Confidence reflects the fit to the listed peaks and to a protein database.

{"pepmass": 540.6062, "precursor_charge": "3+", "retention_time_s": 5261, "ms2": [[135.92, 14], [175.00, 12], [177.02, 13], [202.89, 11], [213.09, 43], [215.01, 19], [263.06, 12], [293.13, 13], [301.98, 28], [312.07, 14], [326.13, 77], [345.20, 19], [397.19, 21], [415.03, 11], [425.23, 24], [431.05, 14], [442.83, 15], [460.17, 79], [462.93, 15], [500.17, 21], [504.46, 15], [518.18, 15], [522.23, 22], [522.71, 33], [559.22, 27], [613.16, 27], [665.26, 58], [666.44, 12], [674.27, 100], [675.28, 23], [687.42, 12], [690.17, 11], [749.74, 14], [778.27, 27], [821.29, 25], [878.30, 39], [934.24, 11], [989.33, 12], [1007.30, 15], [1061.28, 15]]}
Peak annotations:
175.00 → y1
345.20 → y3
460.17 → y4
559.22 → y5
674.27 → y6
821.29 → y7
878.30 → y8
1007.30 → y9
504.46 → y9++
500.17 → b5
613.16 → b6
1061.28 → b10
989.33 → y9-H2O
522.23 → b10-H2O++
675.28 → y6 iso1
Proposed sequence: GAKNELEGFDVDVAR (confidence 0.99)
Calculated mass: 1618.7951 Da
Error: +1.0 ppm
Matched intensity: 46%
Cleavages seen: 9 of 14
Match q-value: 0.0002
Residues the ladder does not order: G1-E5, V13-A14

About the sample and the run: The sample derives from Cupriavidus necator H16. Cell lysis and trypsin digestion by pressure cycling; nanoLC 240 min on Ultimate 3000 with Orbitrap Fusion Lumos, data-dependent OT-IT acquisition; label-free quantification in Proteome Discoverer. Conditions of this sample: strain: H16 (ATCC 17699); material: cell pellet; medium: defined minimal medium DSM 55 modified. The protease here was trypsin. These spectra were measured on Orbitrap Fusion Lumos. Expect fragment mass errors of up to 0.5 m/z.